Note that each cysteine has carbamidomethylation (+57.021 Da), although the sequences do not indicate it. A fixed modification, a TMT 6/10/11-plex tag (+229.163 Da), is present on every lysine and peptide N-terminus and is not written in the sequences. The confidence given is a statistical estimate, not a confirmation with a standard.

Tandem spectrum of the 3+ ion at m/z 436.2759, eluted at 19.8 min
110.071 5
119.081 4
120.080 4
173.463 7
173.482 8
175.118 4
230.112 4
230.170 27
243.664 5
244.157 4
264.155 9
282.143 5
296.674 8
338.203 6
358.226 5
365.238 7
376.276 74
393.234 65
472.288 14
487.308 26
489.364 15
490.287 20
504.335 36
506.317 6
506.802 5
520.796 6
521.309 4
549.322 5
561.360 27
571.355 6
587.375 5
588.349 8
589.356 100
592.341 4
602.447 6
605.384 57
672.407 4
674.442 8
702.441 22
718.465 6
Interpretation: YPVITQK
Confidence in the match: very strong
Mods: only the fixed ones; Molecular formula: C56[13C]8H105N11[15N]2O15; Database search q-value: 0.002; Protein match: Large ribosomal subunit protein uL23c (rpl23, Q8HTL3); Neutral mass: 1305.806 Da
Labelled peaks:
b3 589.356
y1 376.276
b1 393.234
y3 605.384
y2 504.335
a3 561.360
intact tag 230.170
y2-NH3 487.308
b4 702.441
b2 490.287
a4 674.442
a1 365.238
y4 718.465
y3-H2O 587.375
y2-NH3++ 244.157
internal-TQ 230.112

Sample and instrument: The origin of the sample is Chlamydomonas reinhardtii. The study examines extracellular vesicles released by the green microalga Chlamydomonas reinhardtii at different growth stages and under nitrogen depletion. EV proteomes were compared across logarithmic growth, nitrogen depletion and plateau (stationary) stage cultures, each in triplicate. The sample: material: extracellular vesicles from culture medium. The digest was prepared with trypsin. Instrument: Orbitrap Fusion; fragmentation: HCD.